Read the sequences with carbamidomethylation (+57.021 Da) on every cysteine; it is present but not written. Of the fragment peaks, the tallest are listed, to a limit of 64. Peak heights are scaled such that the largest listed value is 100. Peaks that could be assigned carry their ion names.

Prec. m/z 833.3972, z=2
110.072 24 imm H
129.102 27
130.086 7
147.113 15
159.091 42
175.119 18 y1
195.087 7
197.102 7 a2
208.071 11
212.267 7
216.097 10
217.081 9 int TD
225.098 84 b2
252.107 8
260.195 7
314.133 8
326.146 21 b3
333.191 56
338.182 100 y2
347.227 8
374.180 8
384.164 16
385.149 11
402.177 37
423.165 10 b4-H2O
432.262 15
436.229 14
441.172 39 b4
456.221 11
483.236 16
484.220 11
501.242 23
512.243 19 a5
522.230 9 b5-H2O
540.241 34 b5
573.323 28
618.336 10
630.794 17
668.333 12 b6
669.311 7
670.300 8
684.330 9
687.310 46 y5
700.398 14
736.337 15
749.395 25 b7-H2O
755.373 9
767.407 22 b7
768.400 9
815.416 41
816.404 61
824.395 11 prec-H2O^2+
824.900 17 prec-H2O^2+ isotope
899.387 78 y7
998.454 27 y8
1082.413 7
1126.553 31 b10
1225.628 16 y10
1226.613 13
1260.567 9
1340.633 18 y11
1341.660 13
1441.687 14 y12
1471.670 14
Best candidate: SHTDVKVPDFSDYR - 99%
Monoisotopic mass: 1664.7794 Da; Precursor mass error: +0.2 ppm; Matched intensity: 51%; Cleavages seen: 10 of 13; Source protein: Cytochrome b-c1 complex subunit Rieske, mitochondrial (Uqcrfs1, Q9CR68); Location: 79-92; Taxon: Mus musculus; Observed mass: 1664.780 Da; Order not fixed by the main ion series: S1-H2, P8-D9, S11-D12

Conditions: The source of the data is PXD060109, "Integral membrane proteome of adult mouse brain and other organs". Sample source (organism): Mus musculus. Sample details: genotype: wild type; material: heart; extract: integral membrane fraction (carbonate-extracted); time: adult. Cleavage enzyme: trypsin.